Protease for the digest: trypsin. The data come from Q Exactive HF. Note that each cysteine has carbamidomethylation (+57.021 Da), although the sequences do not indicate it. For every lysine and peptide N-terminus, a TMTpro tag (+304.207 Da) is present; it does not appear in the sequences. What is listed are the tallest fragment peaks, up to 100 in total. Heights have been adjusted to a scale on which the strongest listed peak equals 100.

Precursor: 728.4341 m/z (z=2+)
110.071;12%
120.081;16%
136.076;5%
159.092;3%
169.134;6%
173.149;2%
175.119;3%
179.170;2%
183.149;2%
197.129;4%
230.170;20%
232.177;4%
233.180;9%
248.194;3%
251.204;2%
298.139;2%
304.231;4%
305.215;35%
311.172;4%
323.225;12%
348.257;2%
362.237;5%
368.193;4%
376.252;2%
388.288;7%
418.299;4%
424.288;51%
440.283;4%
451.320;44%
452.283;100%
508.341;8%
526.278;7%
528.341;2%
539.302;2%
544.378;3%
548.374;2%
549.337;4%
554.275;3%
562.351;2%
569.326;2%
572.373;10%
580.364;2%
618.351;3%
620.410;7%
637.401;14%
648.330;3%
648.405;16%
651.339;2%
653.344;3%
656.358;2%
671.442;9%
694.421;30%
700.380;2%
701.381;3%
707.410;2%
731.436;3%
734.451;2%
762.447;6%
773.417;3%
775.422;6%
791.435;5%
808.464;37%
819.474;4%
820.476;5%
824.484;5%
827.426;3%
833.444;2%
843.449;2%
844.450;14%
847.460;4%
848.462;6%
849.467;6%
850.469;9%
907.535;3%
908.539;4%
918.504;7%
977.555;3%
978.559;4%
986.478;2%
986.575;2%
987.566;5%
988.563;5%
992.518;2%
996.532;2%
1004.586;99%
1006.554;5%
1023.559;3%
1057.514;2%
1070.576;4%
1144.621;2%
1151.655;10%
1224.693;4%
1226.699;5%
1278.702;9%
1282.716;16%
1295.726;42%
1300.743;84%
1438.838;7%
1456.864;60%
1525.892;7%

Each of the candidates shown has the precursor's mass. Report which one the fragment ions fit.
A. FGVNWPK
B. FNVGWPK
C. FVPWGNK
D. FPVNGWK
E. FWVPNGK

The answer is FPVNGWK, option D.

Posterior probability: 99%
Fragment matches: {"imm. F": 120.081, "imm. W": 159.092, "internal-PV-28": 169.134, "internal-PV": 197.129, "tag ion": 305.215, "internal-PVN": 311.172, "internal-PVNG": 368.193, "a1": 424.288, "y1": 451.320, "b1": 452.283, "b2": 549.337, "internal-PVNGW": 554.275, "a3": 620.410, "y2": 637.401, "b3": 648.405, "y3": 694.421, "a4": 734.451, "b4": 762.447, "y4-17": 791.435, "y4": 808.464, "b5": 819.474, "y5": 907.535, "y6-17": 987.566, "y6-17 13C": 988.563, "y6": 1004.586}